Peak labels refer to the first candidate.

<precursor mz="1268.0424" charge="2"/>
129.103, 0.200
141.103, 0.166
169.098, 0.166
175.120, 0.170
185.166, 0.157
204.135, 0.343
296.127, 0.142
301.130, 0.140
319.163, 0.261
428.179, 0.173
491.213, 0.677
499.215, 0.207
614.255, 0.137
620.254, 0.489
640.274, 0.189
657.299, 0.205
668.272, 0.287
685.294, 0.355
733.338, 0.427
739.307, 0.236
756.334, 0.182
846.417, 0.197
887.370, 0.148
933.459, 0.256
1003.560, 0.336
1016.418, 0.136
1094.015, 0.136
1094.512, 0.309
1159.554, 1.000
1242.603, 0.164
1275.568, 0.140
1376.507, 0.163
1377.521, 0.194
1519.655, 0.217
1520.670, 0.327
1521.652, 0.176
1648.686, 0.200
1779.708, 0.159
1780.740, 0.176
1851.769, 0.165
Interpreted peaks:
204.135	y2 +GK
319.163	y3 +D
491.213	y5 +GD
620.254	y6 +E
733.338	y7 +L
846.417	y8 +L
933.459	y9 +S
1159.554	y11 +PE
1519.655	y15
1648.686	y16 +E
1779.708	y17 +M
169.098	b2 +AP
499.215	b5 +SEN
685.294	b6 +W
756.334	b7 +A
887.370	b8 +M
1016.418	b9 +E
1376.507	b13
129.103	y1-H2O
668.272	b6-NH3
739.307	b7-NH3
141.103	a2
657.299	a6
301.130	internal-NW
428.179	internal-PSEN
614.255	internal-PSENW
1377.521	b13 isotope
1520.670	y15 isotope
ID: APSENWAMEGGMDPESLLEGDDGK (0.99)
Modified residues: none
Bond coverage: 14 of 23
Source protein: DNA (cytosine-5)-methyltransferase 1 (DNMT1, P26358)
Position in protein: 838-861
Taxon: Homo sapiens
Order not fixed by the main ion series: A1-P2, S3-N5, G10-D13, P14-E15, G20-D21, G23-K24

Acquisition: The sample derives from Homo sapiens. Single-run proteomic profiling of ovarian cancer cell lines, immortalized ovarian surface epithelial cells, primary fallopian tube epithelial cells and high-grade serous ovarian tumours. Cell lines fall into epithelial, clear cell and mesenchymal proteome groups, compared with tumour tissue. Conditions of this sample: material: cell line; strain: A2780. Proteins were subjected to digestion with trypsin. Precursors were fragmented using HCD.